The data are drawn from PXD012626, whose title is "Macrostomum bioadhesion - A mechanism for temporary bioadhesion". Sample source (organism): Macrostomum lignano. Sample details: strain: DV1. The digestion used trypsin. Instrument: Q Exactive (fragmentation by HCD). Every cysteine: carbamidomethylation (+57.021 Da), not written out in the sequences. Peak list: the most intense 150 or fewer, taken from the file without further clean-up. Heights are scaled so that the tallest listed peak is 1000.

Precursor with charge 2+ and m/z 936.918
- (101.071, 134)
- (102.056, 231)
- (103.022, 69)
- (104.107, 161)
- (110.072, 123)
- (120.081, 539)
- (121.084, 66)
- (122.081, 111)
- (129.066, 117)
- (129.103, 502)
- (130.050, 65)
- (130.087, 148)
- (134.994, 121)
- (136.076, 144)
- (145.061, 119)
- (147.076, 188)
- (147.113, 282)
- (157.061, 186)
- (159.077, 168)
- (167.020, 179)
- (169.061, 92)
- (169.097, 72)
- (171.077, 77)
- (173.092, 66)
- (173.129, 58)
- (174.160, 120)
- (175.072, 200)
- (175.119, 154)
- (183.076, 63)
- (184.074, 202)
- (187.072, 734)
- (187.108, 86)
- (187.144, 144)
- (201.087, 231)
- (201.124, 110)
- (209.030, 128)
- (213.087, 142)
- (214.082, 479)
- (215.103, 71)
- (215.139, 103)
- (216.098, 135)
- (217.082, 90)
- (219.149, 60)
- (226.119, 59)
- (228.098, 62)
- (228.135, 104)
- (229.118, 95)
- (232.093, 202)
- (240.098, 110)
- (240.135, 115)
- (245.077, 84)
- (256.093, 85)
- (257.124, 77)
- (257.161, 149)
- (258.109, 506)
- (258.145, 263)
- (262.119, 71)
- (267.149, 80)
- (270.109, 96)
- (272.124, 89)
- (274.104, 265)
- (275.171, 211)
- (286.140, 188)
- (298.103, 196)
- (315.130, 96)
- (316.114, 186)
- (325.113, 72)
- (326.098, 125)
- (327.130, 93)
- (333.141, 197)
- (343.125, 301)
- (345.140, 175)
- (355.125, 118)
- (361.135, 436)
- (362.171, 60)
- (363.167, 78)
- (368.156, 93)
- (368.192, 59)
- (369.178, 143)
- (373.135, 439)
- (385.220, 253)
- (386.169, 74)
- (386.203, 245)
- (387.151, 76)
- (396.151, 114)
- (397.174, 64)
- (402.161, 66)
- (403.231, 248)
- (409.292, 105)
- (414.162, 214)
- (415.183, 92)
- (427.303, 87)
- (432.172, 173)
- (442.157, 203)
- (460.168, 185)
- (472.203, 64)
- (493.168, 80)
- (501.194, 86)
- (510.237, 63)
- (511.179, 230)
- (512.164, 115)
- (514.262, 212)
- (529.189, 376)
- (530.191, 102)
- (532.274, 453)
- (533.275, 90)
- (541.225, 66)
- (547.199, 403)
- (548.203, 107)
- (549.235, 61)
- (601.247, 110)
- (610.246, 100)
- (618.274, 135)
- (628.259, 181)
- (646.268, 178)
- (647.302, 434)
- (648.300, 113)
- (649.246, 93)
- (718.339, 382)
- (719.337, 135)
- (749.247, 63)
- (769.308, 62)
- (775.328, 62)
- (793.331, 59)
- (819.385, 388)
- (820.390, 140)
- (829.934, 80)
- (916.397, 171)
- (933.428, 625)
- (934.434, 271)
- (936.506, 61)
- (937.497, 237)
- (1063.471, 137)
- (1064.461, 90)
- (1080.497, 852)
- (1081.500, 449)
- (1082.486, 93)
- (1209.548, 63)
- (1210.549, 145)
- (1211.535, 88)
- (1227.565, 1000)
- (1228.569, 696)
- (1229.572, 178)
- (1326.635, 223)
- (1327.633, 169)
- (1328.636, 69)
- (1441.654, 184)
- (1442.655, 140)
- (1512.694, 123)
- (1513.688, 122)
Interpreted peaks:
147.11  y1
275.17  y2
403.23  y3
532.27  y4
647.30  y5
718.34  y6
819.39  y7
933.43  y8
1080.50  y9
1227.57  y10
1326.64  y11
1441.65  y12
1512.69  y13
175.07  b2
232.09  b3
361.14  b4
432.17  b5
547.20  b6
646.27  b7
793.33  b8
129.10  y1-18
130.09  y1-17
257.16  y2-18
258.15  y2-17
385.22  y3-18
386.20  y3-17
514.26  y4-18
916.40  y8-17
1063.47  y9-17
1209.55  y10-18
1210.55  y10-17
157.06  b2-18
214.08  b3-18
343.13  b4-18
414.16  b5-18
529.19  b6-18
628.26  b7-18
775.33  b8-18
147.08  a2
333.14  a4
618.27  a7
145.06  internal-SG
159.08  internal-GE-28
169.06  internal-GE-18
173.09  internal-TA
183.08  internal-EA-18
187.07  internal-GE
187.11  internal-DV-28
201.09  internal-EA
215.10  internal-DV
216.10  internal-NT
217.08  internal-DE-28
240.10  internal-EQ-18
245.08  internal-DE
256.09  internal-SGE-18
257.12  internal-QQ
258.11  internal-EQ
262.12  internal-FN
274.10  internal-SGE
286.14  internal-ADV
298.10  internal-EAD-18
316.11  internal-EAD
345.14  internal-SGEA
355.13  internal-DEQ-18
362.17  internal-DVF
363.17  internal-FNT
368.16  internal-EQQ-18
373.14  internal-DEQ
386.17  internal-EQQ
402.16  internal-NTAD
415.18  internal-EADV
501.19  internal-DEQQ
510.24  internal-FFNT
101.07  imm Q
102.06  imm E
120.08  imm F
121.08  imm F+i
530.19  b6-18+i
533.28  y4+i
548.20  b6+i
648.30  y5+i
719.34  y6+i
820.39  y7+i
934.43  y8+i
1081.50  y9+i
1228.57  y10+i
1229.57  y10+2i
1327.63  y11+i
1328.64  y11+2i
1442.66  y12+i
1513.69  y13+i
Possible sequences:
  SSGEADVFFNTADEQQK 99%
Mods: none; Monoisotopic mass: 1871.8174 Da; Bonds covered: 15 of 16; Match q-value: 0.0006; Measured neutral mass: 1871.821 Da; Order not fixed by the main ion series: none